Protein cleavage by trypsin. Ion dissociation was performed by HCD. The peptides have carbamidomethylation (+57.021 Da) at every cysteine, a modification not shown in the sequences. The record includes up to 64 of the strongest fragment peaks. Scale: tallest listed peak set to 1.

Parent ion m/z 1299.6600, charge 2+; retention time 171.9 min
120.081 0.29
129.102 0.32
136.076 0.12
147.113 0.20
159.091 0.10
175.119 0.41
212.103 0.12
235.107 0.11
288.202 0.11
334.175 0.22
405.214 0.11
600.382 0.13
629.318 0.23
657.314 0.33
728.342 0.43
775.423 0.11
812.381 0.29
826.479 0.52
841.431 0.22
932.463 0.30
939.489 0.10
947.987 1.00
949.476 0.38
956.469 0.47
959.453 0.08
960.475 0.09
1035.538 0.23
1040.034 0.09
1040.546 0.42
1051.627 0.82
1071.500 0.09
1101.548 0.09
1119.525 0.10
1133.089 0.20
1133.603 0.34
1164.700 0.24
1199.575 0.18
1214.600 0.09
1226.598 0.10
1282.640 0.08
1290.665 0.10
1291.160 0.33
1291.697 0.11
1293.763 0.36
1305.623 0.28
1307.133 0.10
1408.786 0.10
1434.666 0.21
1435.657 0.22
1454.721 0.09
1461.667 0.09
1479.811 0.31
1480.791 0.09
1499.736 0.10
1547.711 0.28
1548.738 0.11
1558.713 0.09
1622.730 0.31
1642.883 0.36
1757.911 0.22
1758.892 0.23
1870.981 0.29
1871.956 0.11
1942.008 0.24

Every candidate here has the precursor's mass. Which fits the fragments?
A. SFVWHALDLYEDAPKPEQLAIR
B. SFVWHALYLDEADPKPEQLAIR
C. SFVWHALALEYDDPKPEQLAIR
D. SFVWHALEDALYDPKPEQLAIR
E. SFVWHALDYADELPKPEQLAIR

Answer E: SFVWHALDYADELPKPEQLAIR.

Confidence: 0.99
Peak assignments:
120.081 → imm F
136.076 → imm Y
159.091 → imm W
175.119 → y1
235.107 → b2
288.202 → y2
334.175 → b3
600.382 → y5
629.318 → a5
657.314 → b5
728.342 → b6
826.479 → y7
841.431 → b7
956.469 → b8
1040.034 → y18^2+
1051.627 → y9
1119.525 → b9
1133.089 → y19^2+
1164.700 → y10
1290.665 → prec-H2O^2+
1291.160 → prec-NH3^2+
1293.763 → y11
1408.786 → y12
1479.811 → y13
1547.711 → b13
1642.883 → y14
1757.911 → y15
1870.981 → y16
1942.008 → y17